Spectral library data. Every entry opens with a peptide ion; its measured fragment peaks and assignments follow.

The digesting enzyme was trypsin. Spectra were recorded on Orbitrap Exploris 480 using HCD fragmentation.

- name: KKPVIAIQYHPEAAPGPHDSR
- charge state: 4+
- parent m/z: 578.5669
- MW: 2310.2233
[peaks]
101.071[211](immonium Q)  101.108[84](a1)  102.056[83](immonium E)  110.072[176](immonium H)  129.103[866](b2++)  136.076[122](immonium Y)  147.114[88]  169.134[691]
175.120[103](y1)  197.130[542]  199.182[110]  222.162[84]  251.104[999]  257.199[277](b2)  262.152[239](y2)  279.099[197]
310.214[124](int PVI)  362.206[111]  381.250[89](int PVIA)  383.190[181](y7++)  407.161[89]  431.212[356]  440.220[98]  466.237[70]
509.239[204]  514.519[96](y19++++)  514.770[97](y19++++ 13C)  546.792[88]  547.042[72]  565.272[96]  567.270[207](y11++)  570.328[139]
570.809[86]  582.621[82](y16+++)  620.316[93](y17+++)  620.649[136](y17+++ 13C)  622.321[299]  635.805[108](y12++)  636.302[108](y12++ 13C)  668.315[86](y6)
673.391[108]  685.690[205](y19+++)  686.024[316](y19+++ 13C)  687.368[162]  726.399[70]  733.359[77]  751.370[679]  765.368[344](y7)
781.365[111](y14++)  798.409[97]  815.428[133]  837.909[232](y15++)  862.405[324]  873.426[387](y16++)  879.429[432]  907.449[76](y9)
914.429[120]  927.352[76]  929.972[505](y17++)  930.468[774](y17++ 13C)  979.496[170](y18++)  983.526[96]  1001.545[75]  1133.542[444](y11)
Posterior probability: 0.99

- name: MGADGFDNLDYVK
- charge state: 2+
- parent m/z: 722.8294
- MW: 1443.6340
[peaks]
101.072[73](int GA-CO)  104.053[497](immonium M)  120.082[144](immonium F)  129.067[88](int GA)  129.103[349](y1-H2O)  130.087[119](y1-NH3)  136.077[161](immonium Y)  147.114[184](y1)
159.092[73]  161.075[96](a2)  175.120[164]  185.165[226]  189.070[565](b2)  213.161[157]  223.109[95]  244.094[89](int GAD)
246.183[86](y2)  251.105[76]  260.108[243](b3)  284.199[87]  375.136[172](b4)  391.756[999]  409.247[152](y3)  458.189[71](int DNLD)
524.274[179](y4)  555.367[174]  601.638[86]  637.358[93](y5)  642.360[186]  665.366[117]  712.889[80]  717.056[71]
717.387[103]  717.721[118]  743.391[65]  751.404[200](y6)  752.396[71]  755.443[127]  776.919[106]  806.899[83]
826.460[82]  866.428[418](y7)  870.475[130]  880.496[127]  891.977[120]  901.951[120]  949.489[215]  985.490[113]
997.020[65]  997.539[67]  999.516[201]  1006.034[83]  1013.500[175](y8)  1066.604[131]  1070.525[493](y9)  1084.565[79]
1162.572[165]  1185.551[347](y10)  1203.673[86]  1233.621[329]  1256.595[127](y11)  1313.606[317](y12)  1385.678[381]  1386.662[161]
Posterior probability: 0.99

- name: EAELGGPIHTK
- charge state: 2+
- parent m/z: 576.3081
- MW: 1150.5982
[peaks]
102.056[207](a1)  110.072[122](immonium H)  120.082[60]  129.103[193](y1-H2O)  130.087[55](y1-NH3)  143.118[184]  147.113[132](y1)  155.082[122](int GP)
157.134[154]  167.083[41]  173.093[190](a2)  173.130[57]  175.091[60]  175.120[161]  183.077[229](b2-H2O)  184.110[44]
185.130[168]  197.130[42]  201.088[237](b2)  201.125[42]  212.104[108](int GGP)  215.141[64](int EL-CO)  239.116[51](int HT)  243.137[52](int EL)
248.162[91](y2)  256.204[49]  284.125[72]  290.148[52]  312.120[163](b3-H2O)  330.131[314](b3)  367.210[64](y3-H2O)  385.222[175](y3)
411.749[79](y8++)  440.245[167]  462.246[130]  465.742[60]  466.239[67]  467.265[114](y9-H2O++)  470.231[43]  483.759[131]
544.794[631]  555.265[45]  558.295[66]  559.314[59]  563.300[71]  567.309[193](precursor-H2O++)  567.792[157](precursor-NH3++)  595.356[108](y5)
652.380[203](y6)  679.308[153]  683.367[45]  691.389[125](y7-H2O)  695.306[81]  709.403[999](y7)  822.490[397](y8)  868.428[45]
879.482[134]  880.497[75]  914.467[43]  939.459[121]  950.503[42]  951.533[187](y9)  966.514[54]  968.521[56]
Posterior probability: 0.99

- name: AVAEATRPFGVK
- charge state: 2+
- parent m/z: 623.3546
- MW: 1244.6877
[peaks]
101.072[44]  110.072[82]  114.066[41]  119.514[41]  129.103[398](y1-H2O)  130.087[128](y1-NH3)  143.119[799](a2)  145.099[46]
147.114[343](y1)  171.114[555](b2)  175.121[59]  201.089[85](int AE)  209.094[89]  210.101[62]  226.120[68]  228.136[50]
235.121[62]  242.151[198](b3)  246.184[43](y2)  272.128[45](int AEA)  303.208[52](y3)  324.181[40]  368.168[206]  371.196[93](b4)
386.182[120]  406.215[75]  438.261[71](y8++)  493.775[40](y9-H2O++)  502.783[160](y9++)  529.289[56](y10-H2O++)  538.301[631](y10++)  543.290[47](b6)
547.328[110](y5)  564.794[48]  587.838[214](y11++)  601.302[57]  608.674[44]  614.326[277]  634.343[41]  699.385[130](b7)
700.367[49]  703.416[74]  741.384[126]  759.362[42]  795.389[48]  804.481[180](y7)  830.434[57]  858.474[46]
860.470[412]  875.514[369](y8)  901.550[92]  902.541[46]  929.490[110]  943.520[81](b9)  947.511[65]  986.534[40](y9-H2O)
1000.538[110](b10)  1004.557[409](y9)  1017.545[41]  1057.578[43](y10-H2O)  1058.590[47](y10-H2O 13C)  1071.607[103](a11)  1075.597[999](y10)  1099.599[131](b11)
Posterior probability: 0.99

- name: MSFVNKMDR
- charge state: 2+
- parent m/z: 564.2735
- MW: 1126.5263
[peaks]
104.054[460](immonium M)  110.072[351]  120.081[850](immonium F)  129.103[999]  130.088[147]  139.214[109]  146.065[127]  147.114[215]
157.135[281]  175.120[615](y1)  185.130[344]  191.086[244](a2)  201.125[384]  214.120[179](int VN)  219.080[198](b2)  296.521[129]
302.152[142]  348.140[413](b3-H2O)  381.701[201](y6++)  396.636[157]  421.189[234](y3)  455.236[537](y7++)  456.770[287]  472.215[291]
473.290[176]  474.247[125]  498.754[552](y8++)  507.799[246]  534.588[184]  543.597[155]  544.322[513]  549.274[451](y4)
549.600[397]  555.773[195]  556.293[153]  572.295[132]  616.331[133]  627.346[199]  643.393[358]  663.327[821](y5)
692.837[177]  714.432[291]  743.350[219]  744.440[168]  762.396[630](y6)  816.440[135]  886.503[296]  900.490[510]
909.467[271](y7)  943.428[372]  996.484[582](y8)
Posterior probability: 0.99